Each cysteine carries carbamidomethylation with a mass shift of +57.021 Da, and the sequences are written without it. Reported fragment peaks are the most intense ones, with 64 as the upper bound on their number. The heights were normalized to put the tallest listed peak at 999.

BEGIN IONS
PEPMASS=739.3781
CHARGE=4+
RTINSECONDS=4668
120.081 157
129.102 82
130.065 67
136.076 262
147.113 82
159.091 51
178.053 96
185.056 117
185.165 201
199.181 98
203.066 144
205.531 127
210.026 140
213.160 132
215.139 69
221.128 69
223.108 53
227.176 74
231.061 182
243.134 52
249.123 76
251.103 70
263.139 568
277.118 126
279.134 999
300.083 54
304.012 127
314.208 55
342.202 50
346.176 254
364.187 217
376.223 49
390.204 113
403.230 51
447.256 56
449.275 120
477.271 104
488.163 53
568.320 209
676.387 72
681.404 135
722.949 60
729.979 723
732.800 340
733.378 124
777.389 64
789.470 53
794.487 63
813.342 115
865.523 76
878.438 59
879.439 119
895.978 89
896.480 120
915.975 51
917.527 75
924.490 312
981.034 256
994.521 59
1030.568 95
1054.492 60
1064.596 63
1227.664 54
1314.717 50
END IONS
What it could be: {"DN[+0.9840]SSTFELVLGPDQHAYTLALLGNHLK": 0.90}
Molecular formula: C132H204N34O43; Calculated mass: 2953.4822 Da; Matched intensity: 29%; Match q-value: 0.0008
Marked peaks:
147.113: y1
568.320: y5
681.404: y6
794.487: y7
865.523: y8
895.978: y16++
924.490: y17++
981.034: y18++
1030.568: y19++
231.061: b2
129.102: y1-H2O
915.975: y17-NH3++
300.083: b3-H2O
488.163: b5-H2O
203.066: a2
342.202: int ELV
390.204: int FEL
120.081: imm F
136.076: imm Y
896.480: y16++ isotope

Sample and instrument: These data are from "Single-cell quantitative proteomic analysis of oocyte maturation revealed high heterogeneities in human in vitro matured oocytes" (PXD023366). The sample was taken from Homo sapiens. The sample: material: oocyte (single cell); time: metaphase II; treatment: in vitro maturation. Peptides were generated by digestion with trypsin. Fragment spectra were generated by HCD and measured on Q Exactive HF.